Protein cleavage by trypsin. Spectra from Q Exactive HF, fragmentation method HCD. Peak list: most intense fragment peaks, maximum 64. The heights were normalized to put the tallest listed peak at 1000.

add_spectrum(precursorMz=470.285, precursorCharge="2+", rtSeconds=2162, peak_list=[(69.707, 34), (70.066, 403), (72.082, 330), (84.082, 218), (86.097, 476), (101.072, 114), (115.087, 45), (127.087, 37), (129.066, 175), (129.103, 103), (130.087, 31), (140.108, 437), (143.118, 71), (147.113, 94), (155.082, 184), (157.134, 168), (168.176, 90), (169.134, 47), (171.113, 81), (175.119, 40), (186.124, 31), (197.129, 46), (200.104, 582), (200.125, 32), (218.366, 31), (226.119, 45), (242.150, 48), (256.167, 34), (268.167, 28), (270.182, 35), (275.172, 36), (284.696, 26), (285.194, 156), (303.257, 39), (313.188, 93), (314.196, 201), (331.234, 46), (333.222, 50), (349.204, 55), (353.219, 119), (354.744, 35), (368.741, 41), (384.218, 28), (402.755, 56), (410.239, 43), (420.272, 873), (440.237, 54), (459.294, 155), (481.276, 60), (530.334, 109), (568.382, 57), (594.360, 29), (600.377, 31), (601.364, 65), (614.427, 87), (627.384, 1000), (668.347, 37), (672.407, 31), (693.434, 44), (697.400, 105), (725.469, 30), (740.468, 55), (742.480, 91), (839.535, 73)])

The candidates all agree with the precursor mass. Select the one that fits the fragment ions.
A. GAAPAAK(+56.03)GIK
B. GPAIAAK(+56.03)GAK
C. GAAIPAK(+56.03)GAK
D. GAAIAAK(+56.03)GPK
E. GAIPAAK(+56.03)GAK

Which one? C, GAAIPAK(+56.03)GAK. The matched b and y ions number 4 for A, 9 for B, 12 for C, 8 for D and 9 for E.

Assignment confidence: 90%
Fragment assignments: y1 +K = 147.113, y3 +GA = 275.172, y4 +K(+56.03) = 459.294, y5 +A = 530.334, y6 +P = 627.384, y6^2+ = 314.196, y7 +I = 740.468, b2 +GA = 129.066, b3 +A = 200.104, b4 +I = 313.188, b5 +P = 410.239, b6 +A = 481.276, y1-H2O = 129.103, y1-NH3 = 130.087, a2 = 101.072, a4 = 285.194, K(+56.03)G internal = 242.150, AK(+56.03) internal = 256.167, PAK(+56.03) internal = 353.219, P immonium = 70.066, K-NH3 immonium = 84.082, L/I immonium = 86.097